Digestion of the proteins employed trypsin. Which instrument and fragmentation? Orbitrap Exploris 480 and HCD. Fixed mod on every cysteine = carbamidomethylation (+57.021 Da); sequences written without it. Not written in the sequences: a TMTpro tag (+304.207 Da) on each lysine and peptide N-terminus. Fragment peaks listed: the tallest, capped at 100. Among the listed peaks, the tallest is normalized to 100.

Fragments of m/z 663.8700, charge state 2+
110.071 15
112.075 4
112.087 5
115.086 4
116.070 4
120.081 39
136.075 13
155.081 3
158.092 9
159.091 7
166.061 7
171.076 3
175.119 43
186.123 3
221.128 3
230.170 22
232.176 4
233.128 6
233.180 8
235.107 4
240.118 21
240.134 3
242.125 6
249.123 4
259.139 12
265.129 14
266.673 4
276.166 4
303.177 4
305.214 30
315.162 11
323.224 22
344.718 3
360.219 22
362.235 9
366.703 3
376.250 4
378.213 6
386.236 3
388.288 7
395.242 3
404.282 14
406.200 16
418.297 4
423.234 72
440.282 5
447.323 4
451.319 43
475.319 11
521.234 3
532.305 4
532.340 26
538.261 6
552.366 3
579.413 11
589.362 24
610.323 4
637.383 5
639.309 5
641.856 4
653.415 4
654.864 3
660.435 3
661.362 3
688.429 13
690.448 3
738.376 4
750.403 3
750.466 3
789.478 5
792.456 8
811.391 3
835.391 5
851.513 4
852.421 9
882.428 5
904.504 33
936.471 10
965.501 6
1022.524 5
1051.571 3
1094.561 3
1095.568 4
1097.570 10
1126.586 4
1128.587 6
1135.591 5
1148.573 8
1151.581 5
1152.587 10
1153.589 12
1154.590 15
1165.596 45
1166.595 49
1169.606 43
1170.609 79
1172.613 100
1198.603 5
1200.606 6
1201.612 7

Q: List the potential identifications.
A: GINVTDFTR 0.99

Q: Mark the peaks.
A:
- imm. R-NH3, 112.087
- imm. F, 120.081
- y1-NH3, 158.092
- y1, 175.119
- y2-NH3, 259.139
- y2, 276.166
- intact tag, 305.214
- b1, 362.235
- y3, 423.234
- a2, 447.323
- b2, 475.319
- y4-NH3, 521.234
- y4, 538.261
- b3, 589.362
- y5, 639.309
- precursor-H2O²⁺, 654.864
- a4, 660.435
- b4, 688.429
- y6, 738.376
- b5, 789.478
- y7-NH3, 835.391
- y7, 852.421
- b6, 904.504
- y8, 965.501
- b7, 1051.571
- b8-NH3, 1135.591

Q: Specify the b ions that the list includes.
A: b1, b2, b3, b4, b5, b6 and b7.

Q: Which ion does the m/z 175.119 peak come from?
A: m/z 175.119 represents y1, namely the last residue (R), charge 1+.